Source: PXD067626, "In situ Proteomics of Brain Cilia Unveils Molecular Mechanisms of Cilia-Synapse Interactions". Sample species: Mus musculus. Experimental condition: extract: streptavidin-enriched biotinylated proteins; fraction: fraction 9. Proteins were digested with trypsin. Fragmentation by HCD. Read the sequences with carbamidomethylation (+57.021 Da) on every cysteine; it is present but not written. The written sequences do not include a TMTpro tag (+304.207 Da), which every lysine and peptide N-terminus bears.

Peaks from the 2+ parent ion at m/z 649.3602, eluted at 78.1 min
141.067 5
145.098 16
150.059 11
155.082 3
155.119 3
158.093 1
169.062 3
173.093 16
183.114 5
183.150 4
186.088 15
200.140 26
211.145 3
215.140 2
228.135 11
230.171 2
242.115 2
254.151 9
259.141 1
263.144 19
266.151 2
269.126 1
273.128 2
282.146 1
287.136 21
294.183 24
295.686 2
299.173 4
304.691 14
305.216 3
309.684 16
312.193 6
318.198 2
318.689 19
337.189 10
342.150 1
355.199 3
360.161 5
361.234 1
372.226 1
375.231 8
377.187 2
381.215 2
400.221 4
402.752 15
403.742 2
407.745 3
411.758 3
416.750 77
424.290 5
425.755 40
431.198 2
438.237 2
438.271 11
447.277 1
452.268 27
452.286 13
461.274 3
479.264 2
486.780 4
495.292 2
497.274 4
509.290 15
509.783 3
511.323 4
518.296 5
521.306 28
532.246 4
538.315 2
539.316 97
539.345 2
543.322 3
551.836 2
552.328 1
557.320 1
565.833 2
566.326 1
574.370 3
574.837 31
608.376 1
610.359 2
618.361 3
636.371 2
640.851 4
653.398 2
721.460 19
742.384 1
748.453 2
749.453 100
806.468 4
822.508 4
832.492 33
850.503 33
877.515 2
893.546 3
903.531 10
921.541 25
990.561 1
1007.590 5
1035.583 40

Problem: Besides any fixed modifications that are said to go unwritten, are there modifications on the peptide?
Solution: None.

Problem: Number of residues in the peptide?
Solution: Number of residues: 9.

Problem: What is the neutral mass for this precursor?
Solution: Computed: 1296.706 Da. Method: (m/z − 1.00728) × 2.

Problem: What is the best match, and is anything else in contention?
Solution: FSPLTANLM, confident

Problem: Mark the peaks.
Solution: b4 749.453, b2 539.316, b7 1035.583, b5 850.503, b5-H2O 832.492, b2-H2O 521.306, NL-CO internal 200.140, b6 921.541, PLT-H2O internal 294.183, TAN internal 287.136, y2 263.144, a4 721.460, TA internal 173.093, TA-CO internal 145.098, AN internal 186.088, b1 452.286, y1 150.059, NL internal 228.135, b6-H2O 903.531, PLT internal 312.193, a7 1007.590, a1 424.290, y3-NH3 360.161, PL-CO internal 183.150, PLTAN internal 497.274, y5-NH3 532.246, p-NH3^2 640.851, ANL internal 299.173, a5 822.508, a2 511.323, LTAN internal 400.221, a6 893.546, PL internal 211.145, tag ion 305.216, TA-H2O internal 155.082, b3-H2O 618.361, y4-NH3 431.198, b3 636.371, PLTANL internal 610.359, LT internal 215.140, y3 377.187, y7-NH3 742.384, a3 608.376, AN-CO internal 158.093, TAN-H2O internal 269.126

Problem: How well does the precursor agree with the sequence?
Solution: Calculated m/z 649.3609 implies an error of -1.1 ppm.

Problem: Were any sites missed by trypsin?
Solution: Zero missed sites.

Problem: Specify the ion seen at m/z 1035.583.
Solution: The peak at m/z 1035.583 belongs to b7, i.e. the first 7 residues (FSPLTAN), charge 1+.

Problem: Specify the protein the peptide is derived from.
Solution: ATP synthase peripheral stalk subunit OSCP, mitochondrial (Atp5po, Q9DB20), residues 101 to 109.